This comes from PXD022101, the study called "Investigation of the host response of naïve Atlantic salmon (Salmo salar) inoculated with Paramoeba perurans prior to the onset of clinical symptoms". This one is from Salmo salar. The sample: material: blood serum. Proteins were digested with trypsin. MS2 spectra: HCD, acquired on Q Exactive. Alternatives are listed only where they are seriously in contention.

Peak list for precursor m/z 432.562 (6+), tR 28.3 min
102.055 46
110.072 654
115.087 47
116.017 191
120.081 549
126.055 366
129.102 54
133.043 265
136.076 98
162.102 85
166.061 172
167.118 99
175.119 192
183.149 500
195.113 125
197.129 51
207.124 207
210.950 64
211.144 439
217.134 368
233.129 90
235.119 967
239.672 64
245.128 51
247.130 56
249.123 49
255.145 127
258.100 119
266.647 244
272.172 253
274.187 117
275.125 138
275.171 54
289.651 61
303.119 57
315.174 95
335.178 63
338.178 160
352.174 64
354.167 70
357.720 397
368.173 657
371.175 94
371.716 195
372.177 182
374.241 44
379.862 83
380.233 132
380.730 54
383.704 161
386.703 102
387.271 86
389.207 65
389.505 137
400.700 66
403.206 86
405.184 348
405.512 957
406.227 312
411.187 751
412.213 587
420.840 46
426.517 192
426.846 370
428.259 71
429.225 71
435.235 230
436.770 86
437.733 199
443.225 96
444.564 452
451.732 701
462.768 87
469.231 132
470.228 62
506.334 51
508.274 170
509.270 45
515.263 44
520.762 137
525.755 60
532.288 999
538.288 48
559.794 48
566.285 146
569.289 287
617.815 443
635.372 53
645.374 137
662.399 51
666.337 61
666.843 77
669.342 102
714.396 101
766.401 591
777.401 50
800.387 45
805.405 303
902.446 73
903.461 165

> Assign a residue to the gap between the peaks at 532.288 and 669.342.
A gap of 137.054 fits histidine (H), residue mass 137.059.

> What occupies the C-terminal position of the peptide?
R = arginine.

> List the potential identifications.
{"IPPSIHPLC[+57.0215]PFPPPHHPHPYPR": "confident"}

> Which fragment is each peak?
imm(H) at 110.072 | imm(F) at 120.081 | imm(C(cam)) at 133.043 | imm(Y) at 136.076 | internal PP-CO at 167.118 | y1 at 175.119 | a2 at 183.149 | internal PP at 195.113 | internal HP-CO at 207.124 | b2 at 211.144 | internal PF-CO at 217.134 | internal HP at 235.119 | internal PF at 245.128 | internal HH-CO at 247.130 | y2-NH3 at 255.145 | y4^2+ at 266.647 | y2 at 272.172 | internal HH at 275.125 | y5^2+ at 335.178 | internal PLC[+57.0215] at 371.175 | b7^2+ at 371.716 | internal PHH at 372.177 | y9^3+ at 379.862 | y6^2+ at 383.704 | y10^3+ at 412.213 | b8^2+ at 428.259 | internal PPPH at 429.225 | y3 at 435.235 | y11^3+ at 444.564 | internal PPHH at 469.231 | b9^2+ at 508.274 | y4-NH3 at 515.263 | y8^2+ at 520.762 | y4 at 532.288 | internal PPPHH at 566.285 | y9^2+ at 569.289 | y10^2+ at 617.815 | b6 at 645.374 | y11^2+ at 666.337 | y11^2+ iso1 at 666.843 | y5 at 669.342 | y6 at 766.401 | y7 at 903.461

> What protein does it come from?
Alpha-2-HS-glycoprotein 1 (ahsg1, A0A1S3KKE9), residues 346 to 367.

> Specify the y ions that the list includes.
y1, y2, y3, y4, y5, y6, y7, y8, y9, y10 and y11.

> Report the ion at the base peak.
Ion y4 is the peak at m/z 532.288: the last 4 residues (PYPR), charge 1+.